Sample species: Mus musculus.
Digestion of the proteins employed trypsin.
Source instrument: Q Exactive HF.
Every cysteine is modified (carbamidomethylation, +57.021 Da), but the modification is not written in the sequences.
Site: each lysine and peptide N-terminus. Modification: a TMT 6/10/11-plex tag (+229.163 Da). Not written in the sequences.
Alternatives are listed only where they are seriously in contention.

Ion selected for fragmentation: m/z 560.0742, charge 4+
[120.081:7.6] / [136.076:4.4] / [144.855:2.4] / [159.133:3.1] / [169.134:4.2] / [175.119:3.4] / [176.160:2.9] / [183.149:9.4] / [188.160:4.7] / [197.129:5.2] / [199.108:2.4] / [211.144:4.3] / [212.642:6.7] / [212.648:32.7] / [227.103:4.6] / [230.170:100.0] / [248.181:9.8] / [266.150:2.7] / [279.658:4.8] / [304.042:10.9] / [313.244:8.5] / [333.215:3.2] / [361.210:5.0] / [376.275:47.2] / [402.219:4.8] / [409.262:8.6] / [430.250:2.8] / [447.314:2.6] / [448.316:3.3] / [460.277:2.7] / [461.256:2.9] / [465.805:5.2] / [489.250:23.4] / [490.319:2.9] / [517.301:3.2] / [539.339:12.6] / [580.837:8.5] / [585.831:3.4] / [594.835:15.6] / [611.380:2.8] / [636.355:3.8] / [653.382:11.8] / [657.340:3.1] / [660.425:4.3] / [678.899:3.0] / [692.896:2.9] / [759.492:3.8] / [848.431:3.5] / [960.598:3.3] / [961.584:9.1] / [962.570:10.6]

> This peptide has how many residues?
15 residues.

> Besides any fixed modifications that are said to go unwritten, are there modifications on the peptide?
No reportable modification.

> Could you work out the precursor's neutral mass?
From (m/z − 1.00728) × 4 we get 2236.268 Da.

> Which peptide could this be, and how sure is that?
GDSPASSKPVSINYK, probability 0.99

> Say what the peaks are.
136.076 [immonium Y]; 230.170 [intact tag]; 376.275 [y1]; 402.219 [b2]; 461.256 [a3]; 489.250 [b3]; 539.339 [y2]; 585.831 [b8-H2O(2+)]; 594.835 [b8(2+)]; 636.355 [y3-NH3]; 653.382 [y3]; 657.340 [b5]; 692.896 [b10(2+)]